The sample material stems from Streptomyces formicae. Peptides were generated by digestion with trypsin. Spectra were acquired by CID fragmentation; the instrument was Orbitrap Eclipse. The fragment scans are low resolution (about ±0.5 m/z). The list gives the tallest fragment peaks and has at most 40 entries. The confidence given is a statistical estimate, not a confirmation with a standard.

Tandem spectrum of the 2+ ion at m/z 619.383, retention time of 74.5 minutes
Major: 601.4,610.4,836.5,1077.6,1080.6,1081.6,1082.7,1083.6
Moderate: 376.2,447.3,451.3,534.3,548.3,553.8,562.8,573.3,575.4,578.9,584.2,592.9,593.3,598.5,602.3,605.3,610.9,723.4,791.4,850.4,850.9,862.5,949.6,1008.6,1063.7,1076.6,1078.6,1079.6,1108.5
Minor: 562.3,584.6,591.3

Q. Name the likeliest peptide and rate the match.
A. (tmtpro)-AAYLLLNR
Confidence in the match: 99%

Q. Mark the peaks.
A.
mz,ion
376.2,b1
447.3,b2
723.4,b4
791.4,y6
836.5,b5
862.5,y7
949.6,b6
1063.7,b7

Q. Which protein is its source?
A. Transcriptional regulator, MarR family (KY5_5098c, A0A291QF24), residues 48 to 55 (other genes whose proteins hold it: 1).

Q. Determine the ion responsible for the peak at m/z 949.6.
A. What appears at m/z 949.6 is b6, namely the first 6 residues (AAYLLL), charge 1+.